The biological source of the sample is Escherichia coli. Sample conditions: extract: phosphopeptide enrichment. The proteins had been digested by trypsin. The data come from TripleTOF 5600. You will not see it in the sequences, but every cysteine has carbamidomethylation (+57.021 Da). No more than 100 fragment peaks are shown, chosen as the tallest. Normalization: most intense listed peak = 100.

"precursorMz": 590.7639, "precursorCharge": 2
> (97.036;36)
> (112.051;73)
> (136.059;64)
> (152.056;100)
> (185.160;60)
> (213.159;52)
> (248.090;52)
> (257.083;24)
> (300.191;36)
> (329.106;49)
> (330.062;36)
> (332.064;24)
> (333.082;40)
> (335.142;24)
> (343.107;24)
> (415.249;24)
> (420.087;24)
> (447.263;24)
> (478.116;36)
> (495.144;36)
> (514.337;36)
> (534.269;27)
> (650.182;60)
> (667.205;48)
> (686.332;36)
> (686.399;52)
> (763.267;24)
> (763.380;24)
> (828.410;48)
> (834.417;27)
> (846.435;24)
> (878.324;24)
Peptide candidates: {"VLSTLGDCSND": "99%"}
Modifications: only the fixed ones; Elemental formula: C46H77N13O21S; Backbone bonds with an ion: 5 of 10; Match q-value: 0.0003; Observed mass: 1179.513 Da; Order taken from the database: V1-L2, T4-L5, G6-D7, C8-S9, N10-D11
Peak annotations:
- 213.159: b2
- 248.090: y2
- 300.191: b3
- 478.116: y4-NH3
- 495.144: y4
- 650.182: y6-NH3
- 667.205: y6
- 763.267: y7-NH3